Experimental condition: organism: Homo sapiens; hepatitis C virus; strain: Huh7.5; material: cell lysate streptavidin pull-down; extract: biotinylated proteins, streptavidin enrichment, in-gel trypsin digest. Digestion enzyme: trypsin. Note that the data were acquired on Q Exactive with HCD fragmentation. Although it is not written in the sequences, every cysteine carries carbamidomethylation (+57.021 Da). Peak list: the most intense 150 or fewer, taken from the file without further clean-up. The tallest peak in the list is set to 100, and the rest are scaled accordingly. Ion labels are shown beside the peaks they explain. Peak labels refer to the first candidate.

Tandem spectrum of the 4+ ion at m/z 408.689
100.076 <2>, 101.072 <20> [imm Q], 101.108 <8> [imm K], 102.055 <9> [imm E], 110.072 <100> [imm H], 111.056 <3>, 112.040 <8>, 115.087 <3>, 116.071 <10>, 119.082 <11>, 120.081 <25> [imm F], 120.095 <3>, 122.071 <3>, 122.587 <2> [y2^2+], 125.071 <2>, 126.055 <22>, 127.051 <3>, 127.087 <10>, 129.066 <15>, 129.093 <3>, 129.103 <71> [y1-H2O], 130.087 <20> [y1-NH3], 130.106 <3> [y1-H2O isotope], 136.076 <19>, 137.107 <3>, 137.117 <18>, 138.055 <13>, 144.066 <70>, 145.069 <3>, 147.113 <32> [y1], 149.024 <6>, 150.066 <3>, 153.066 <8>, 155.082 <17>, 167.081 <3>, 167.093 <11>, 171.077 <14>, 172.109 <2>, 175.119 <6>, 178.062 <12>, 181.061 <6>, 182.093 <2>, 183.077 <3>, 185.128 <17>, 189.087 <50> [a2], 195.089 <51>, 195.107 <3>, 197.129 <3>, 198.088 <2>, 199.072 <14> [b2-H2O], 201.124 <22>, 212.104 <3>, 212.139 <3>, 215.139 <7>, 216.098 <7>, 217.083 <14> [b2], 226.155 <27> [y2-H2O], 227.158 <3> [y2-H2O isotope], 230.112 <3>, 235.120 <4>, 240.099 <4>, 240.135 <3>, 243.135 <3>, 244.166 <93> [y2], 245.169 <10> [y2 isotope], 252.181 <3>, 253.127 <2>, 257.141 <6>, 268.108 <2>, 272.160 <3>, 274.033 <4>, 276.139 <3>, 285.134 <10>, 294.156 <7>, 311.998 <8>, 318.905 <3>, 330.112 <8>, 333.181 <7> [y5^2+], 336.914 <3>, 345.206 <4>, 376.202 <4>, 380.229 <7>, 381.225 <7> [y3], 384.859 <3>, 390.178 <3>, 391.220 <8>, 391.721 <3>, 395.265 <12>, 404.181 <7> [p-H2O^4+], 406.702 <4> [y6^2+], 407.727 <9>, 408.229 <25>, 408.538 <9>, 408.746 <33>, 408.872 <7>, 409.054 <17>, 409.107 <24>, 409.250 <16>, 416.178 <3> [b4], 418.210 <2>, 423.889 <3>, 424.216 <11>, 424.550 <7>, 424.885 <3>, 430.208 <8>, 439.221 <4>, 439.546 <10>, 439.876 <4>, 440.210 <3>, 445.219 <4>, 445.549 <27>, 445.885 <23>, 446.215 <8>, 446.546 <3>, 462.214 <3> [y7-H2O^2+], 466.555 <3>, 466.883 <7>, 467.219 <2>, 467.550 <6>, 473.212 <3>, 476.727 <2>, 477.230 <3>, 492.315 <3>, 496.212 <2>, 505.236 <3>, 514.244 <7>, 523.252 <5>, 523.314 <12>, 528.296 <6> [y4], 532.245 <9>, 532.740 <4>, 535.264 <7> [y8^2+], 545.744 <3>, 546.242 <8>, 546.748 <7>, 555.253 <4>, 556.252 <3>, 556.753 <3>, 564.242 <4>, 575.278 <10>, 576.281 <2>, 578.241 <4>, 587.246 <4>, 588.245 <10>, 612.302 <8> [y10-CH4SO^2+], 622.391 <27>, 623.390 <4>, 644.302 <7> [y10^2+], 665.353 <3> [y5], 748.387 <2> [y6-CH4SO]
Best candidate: DTQAM(ox)KEM(ox)HFHPK
Chance of being right: 99%
Other candidates: -
Calculated mass: 1630.7232 Da
Source protein: Pyruvate carboxylase, mitochondrial (PC, P11498)
Protein positions: 1091-1103
Measured neutral mass: 1630.727 Da
Stretches of unproven order: D1-T2, K6-E7